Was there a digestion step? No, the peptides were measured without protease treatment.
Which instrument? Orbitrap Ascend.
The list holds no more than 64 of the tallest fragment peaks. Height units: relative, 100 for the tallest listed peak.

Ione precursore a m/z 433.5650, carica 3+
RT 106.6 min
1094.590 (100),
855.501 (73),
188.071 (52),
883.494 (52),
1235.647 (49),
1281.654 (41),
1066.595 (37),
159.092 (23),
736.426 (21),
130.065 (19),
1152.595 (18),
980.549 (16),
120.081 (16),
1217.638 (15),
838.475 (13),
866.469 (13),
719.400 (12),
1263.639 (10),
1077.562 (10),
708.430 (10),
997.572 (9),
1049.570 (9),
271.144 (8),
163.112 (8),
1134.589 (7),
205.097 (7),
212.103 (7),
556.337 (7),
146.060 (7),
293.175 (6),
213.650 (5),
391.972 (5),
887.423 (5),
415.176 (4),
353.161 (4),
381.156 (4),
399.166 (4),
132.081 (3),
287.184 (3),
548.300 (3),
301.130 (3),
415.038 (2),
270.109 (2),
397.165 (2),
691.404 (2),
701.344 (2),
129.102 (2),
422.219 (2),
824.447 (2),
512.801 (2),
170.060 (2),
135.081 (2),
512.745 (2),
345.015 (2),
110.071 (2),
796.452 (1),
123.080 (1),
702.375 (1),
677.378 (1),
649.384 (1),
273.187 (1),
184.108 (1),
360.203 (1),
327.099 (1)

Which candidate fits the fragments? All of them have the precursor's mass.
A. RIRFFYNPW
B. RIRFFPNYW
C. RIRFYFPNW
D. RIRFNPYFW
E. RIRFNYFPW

Chosen: C (RIRFYFPNW).

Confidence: very strong, 99%
Fragment matches: [(120.081, "F immonium"), (159.092, "W immonium"), (205.097, "y1"), (213.650, "b3++"), (287.184, "b4++"), (301.130, "y2-H2O"), (360.203, "b5-NH3++"), (399.166, "y3-NH3"), (556.337, "b4-NH3"), (708.430, "a5"), (719.400, "b5-NH3"), (736.426, "b5"), (855.501, "a6"), (866.469, "b6-NH3"), (883.494, "b6"), (980.549, "b7"), (1066.595, "a8"), (1077.562, "b8-NH3"), (1094.590, "b8")]